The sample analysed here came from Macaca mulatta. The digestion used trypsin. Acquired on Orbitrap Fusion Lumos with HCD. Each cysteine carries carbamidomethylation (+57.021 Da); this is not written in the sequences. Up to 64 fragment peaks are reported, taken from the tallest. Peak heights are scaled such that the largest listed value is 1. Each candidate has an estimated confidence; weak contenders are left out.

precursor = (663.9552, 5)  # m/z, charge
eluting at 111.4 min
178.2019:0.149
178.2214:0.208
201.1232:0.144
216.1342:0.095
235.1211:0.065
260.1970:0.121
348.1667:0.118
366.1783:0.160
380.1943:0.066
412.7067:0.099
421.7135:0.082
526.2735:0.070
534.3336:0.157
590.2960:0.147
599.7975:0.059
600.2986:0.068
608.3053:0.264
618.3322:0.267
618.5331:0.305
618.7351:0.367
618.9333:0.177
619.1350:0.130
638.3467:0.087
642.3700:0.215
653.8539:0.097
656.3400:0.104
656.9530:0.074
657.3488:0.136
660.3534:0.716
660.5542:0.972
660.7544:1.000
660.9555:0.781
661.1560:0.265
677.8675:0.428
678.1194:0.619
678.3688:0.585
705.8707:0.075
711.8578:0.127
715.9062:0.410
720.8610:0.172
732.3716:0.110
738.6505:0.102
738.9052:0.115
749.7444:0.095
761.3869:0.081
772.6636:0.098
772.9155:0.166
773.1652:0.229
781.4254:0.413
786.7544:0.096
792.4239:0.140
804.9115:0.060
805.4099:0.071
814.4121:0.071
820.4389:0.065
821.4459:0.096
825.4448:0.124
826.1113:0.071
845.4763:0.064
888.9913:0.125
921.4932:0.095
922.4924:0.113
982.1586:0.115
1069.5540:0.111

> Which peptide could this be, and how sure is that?
EVHLEPHVQEIEVSKMFSEPARADIALLK (confidence 0.99)

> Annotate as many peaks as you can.
201.1232 a2; 216.1342 SK internal; 235.1211 PH internal; 260.1970 y2; 348.1667 b3-18; 366.1783 b3; 380.1943 HLE internal; 412.7067 b7-18^2+; 421.7135 b7^2+; 526.2735 b9-18^2+; 534.3336 y10^2+; 590.2960 b5-18; 599.7975 b10^2+; 600.2986 b10^2+ M+1; 608.3053 b5; 618.3322 y27^5+; 618.5331 y27^5+ M+1; 618.7351 y27^5+ M+2; 618.9333 y27^5+ M+3; 642.3700 y12^2+; 656.3400 b11^2+; 660.3534 p-18^5+; 660.5542 p-17^5+; 660.7544 p-17^5+ M+1; 660.9555 p-17^5+ M+2; 661.1560 p-17^5+ M+3; 711.8578 b12-18^2+; 715.9062 y13^2+; 720.8610 b12^2+; 749.7444 y20^3+; 761.3869 b13-18^2+; 772.9155 y14-17^2+; 781.4254 y14^2+; 792.4239 y21^3+; 804.9115 b14-18^2+; 805.4099 b14-18^2+ M+1; 825.4448 y22^3+; 845.4763 y15^2+; 888.9913 y16^2+; 1069.5540 b9